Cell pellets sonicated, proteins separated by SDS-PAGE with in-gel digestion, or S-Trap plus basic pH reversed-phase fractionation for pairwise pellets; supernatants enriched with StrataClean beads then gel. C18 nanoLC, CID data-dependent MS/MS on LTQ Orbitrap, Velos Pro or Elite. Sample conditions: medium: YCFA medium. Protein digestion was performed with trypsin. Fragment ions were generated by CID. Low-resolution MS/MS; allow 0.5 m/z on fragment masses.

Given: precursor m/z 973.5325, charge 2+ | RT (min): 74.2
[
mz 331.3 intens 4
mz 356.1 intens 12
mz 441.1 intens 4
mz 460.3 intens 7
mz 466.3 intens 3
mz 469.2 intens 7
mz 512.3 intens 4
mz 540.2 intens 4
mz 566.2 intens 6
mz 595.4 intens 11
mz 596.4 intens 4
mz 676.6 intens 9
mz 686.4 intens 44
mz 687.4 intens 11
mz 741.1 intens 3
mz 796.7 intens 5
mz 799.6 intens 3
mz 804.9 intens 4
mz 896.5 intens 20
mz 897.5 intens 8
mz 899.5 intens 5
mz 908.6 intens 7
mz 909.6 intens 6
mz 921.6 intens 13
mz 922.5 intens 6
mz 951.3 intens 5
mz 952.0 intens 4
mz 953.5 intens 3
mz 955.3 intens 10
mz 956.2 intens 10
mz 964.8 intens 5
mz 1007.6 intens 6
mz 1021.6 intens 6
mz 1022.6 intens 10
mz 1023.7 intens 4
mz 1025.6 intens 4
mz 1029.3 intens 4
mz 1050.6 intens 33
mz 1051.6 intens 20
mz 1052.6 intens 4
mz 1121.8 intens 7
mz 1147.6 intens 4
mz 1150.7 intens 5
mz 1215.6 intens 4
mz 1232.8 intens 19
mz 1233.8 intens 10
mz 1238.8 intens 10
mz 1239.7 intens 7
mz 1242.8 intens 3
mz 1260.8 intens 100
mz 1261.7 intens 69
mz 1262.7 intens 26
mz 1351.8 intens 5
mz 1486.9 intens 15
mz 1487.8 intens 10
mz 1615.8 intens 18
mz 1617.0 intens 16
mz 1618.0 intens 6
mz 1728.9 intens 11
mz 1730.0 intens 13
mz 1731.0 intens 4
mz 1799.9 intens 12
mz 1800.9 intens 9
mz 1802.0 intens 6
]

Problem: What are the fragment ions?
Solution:
b11 1260.8
b11 isotope 1261.7
y6 686.4
b9 1050.6
y8 896.5
b9 isotope 1051.6
a11 1232.8
b14 1615.8
b14 isotope 1617.0
b13 1486.9
b15 isotope 1730.0
b8 921.6
b16 1799.9
b5 595.4
y6 isotope 687.4
b15 1728.9
y11 1238.8
a9 1022.6
b13 isotope 1487.8
b16 isotope 1800.9
y12^2+ 676.6
y8 isotope 897.5
y11 isotope 1239.7
y4 460.3
b8 isotope 922.5
y9-H2O 1007.6
y12 1351.8
p-H2O^2+ 964.8
b10 1147.6
b5 isotope 596.4
y3 331.3
y9 1025.6
b11-H2O 1242.8
b4 466.3
y7 799.6
y13^2+ 741.1

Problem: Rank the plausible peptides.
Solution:
* [-17.0265]-QLLQELGREPLPEEIAK, 99%

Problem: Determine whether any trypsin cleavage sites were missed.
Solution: Cleavage was missed after R8, for a total of 1.

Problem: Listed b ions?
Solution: b4, b5, b8, b9, b10, b11, b13, b14, b15 and b16.